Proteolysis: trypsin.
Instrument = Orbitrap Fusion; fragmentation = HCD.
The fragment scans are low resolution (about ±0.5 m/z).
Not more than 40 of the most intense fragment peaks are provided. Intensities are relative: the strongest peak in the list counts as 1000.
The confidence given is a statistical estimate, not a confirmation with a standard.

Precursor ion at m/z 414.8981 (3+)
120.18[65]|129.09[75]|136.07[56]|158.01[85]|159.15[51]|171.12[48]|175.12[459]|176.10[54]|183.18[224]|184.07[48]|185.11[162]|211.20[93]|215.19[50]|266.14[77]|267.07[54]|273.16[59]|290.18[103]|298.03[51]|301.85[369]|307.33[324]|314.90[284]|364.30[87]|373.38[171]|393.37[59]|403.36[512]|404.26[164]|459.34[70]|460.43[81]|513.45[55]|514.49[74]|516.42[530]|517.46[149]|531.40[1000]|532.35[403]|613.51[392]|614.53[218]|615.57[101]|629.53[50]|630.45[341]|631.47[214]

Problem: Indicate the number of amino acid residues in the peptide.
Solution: Length: 11 residues.

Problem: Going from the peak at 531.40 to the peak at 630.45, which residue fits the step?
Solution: Spacing 99.05 -> valine (V), residue mass 99.07.

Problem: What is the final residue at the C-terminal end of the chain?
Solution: R = arginine.

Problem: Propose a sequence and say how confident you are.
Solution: ASRTDVPLLDR (0.99)

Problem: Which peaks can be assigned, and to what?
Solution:
m/z 175.12: y1
m/z 266.14: b5^2+
m/z 273.16: y2-17
m/z 290.18: y2
m/z 307.33: y5^2+
m/z 364.30: b7^2+
m/z 403.36: y3
m/z 404.26: y3 iso1
m/z 516.42: y4
m/z 517.46: y4 iso1
m/z 531.40: b5
m/z 532.35: b5 iso1
m/z 613.51: y5
m/z 630.45: b6